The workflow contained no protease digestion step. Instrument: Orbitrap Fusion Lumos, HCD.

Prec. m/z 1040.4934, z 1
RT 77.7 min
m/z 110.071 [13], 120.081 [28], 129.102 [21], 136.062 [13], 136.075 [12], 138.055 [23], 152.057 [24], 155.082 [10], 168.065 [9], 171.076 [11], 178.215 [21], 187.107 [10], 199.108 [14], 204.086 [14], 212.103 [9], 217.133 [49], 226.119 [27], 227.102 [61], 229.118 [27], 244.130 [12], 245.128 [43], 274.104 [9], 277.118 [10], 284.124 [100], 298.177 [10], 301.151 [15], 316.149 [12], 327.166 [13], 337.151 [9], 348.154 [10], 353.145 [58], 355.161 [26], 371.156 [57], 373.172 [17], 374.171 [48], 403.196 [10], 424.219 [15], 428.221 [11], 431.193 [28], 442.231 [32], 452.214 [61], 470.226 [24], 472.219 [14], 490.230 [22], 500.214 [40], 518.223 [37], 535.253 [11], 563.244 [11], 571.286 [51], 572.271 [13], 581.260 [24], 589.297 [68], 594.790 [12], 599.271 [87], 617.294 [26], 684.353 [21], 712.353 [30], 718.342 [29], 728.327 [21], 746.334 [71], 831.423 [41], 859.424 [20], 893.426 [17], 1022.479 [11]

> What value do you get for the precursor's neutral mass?
1039.486 Da, obtained as 1 × (m/z − 1.00728).

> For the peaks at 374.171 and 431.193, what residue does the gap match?
The peaks are 57.022 apart, matching glycine (G) with residue mass 57.021.

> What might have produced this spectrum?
{"FPEGSVELY": "99%"}

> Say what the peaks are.
284.12 int(PEG)
599.27 int(PEGSVE)
746.33 b7
589.30 a6
371.16 int(PEGS)
217.13 a2
374.17 b3
245.13 b2
831.42 a8
500.21 b5-H2O
518.22 b5
718.34 a7
120.08 imm F
431.19 b4
226.12 int(GSV-H2O)
617.29 b6
470.23 int(PEGSV)
490.23 a5
728.33 b7-H2O
859.42 b8
893.43 y8
373.17 int(EGSV)
136.08 imm Y
316.15 int(SVE)
244.13 int(GSV)
1022.48 prec-H2O
403.20 a4
274.10 int(EGS)

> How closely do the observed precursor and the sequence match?
Error in ppm: -0.1 (calculated m/z 1040.4935).

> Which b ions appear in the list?
b2, b3, b4, b5, b6, b7 and b8.